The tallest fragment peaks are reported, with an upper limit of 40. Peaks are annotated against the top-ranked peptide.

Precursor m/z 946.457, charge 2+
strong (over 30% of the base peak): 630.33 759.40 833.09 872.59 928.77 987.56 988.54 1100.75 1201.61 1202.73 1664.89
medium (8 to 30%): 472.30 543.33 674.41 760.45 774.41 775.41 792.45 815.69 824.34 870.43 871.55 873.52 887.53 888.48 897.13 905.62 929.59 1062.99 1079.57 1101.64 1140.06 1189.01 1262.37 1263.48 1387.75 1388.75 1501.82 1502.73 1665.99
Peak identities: 472.30: y3 +WTR[Label:13C(6)15N(4)] | 543.33: y4 +A | 630.33: y5 +S | 759.40: y6 +E | 872.59: y7 +L | 987.56: y8 +D | 1100.75: y9 +I | 1201.61: y10 +T | 1387.75: y12 +GE | 1501.82: y13 +N | 1664.89: y14 +Y | 833.09: y14++ | 897.13: y15++ +Q | 792.45: b7 | 905.62: b8 +I | 674.41: b6-NH3 | 774.41: b7-H2O | 775.41: b7-NH3 | 887.53: b8-H2O | 888.48: b8-NH3 | 760.45: y6 M+1 | 873.52: y7 M+1 | 988.54: y8 M+1 | 1101.64: y9 M+1 | 1202.73: y10 M+1 | 1388.75: y12 M+1 | 1502.73: y13 M+1 | 1665.99: y14 M+1
Rank 1: VQYNGETIDLESAWTR[Label:13C(6)15N(4)]
Match confidence: 99%
Mods: a heavy SILAC label on R16; Formula: C76[13C]6H124N18[15N]4O29; Cleavages seen: 12 of 15; Observed mass: 1890.899 Da; Order not fixed by the main ion series: G5-E6, W14-R16

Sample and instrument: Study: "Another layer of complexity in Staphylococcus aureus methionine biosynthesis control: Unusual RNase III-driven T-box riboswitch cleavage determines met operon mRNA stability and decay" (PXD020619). The sample was sourced from Staphylococcus aureus subsp. aureus str. Newman. The enzyme used for digestion was trypsin. Tandem mass spectra were obtained by CID. Fragments were measured at unit resolution, so match them within 0.5 m/z.